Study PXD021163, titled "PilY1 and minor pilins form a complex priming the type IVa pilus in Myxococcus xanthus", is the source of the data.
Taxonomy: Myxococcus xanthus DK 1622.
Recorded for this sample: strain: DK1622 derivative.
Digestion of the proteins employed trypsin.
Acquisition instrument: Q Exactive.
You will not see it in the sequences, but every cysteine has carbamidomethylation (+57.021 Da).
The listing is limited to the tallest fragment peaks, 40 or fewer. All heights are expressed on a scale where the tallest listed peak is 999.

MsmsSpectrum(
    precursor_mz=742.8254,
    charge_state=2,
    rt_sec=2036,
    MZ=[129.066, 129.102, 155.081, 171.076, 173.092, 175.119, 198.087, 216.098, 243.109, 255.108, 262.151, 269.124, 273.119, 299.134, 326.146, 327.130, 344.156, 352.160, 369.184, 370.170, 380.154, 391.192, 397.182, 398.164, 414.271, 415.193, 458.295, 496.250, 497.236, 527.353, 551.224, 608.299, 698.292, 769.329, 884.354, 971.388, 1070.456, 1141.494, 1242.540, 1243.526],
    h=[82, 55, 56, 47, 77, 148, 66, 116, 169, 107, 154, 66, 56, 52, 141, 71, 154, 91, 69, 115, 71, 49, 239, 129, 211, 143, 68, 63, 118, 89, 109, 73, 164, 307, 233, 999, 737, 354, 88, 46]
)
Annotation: 175.119 y1 +R | 262.151 y2 +S | 391.192 y3 +E | 551.224 y4 +C | 698.292 y5 +F | 769.329 y6 +A | 884.354 y7 +D | 971.388 y8 +S | 1070.456 y9 +V | 1141.494 y10 +A | 1242.540 y11 +T | 129.066 b2 +AG | 243.109 b3 +N | 344.156 b4 +T | 415.193 b5 +A | 326.146 b4-H2O | 327.130 b4-NH3 | 397.182 b5-H2O | 398.164 b5-NH3 | 496.250 b6-H2O | 497.236 b6-NH3 | 155.081 int(TA-H2O) | 173.092 int(TA) | 198.087 int(NT-H2O) | 216.098 int(NT) | 255.108 int(GNT-H2O) | 273.119 int(GNT)
Likeliest peptide: AGNTAVSDAFCESR
Match confidence: almost certain, 99%
Theoretical neutral mass: 1483.6362 Da
Mass error: +0.1 ppm
Share of listed intensity explained: 83%
Protein: Acyl-CoA dehydrogenase (MXAN_7311, Q1CVZ9)
Residues: 514-527
Measured neutral mass: 1483.636 Da
Stretches of unproven order: A1-G2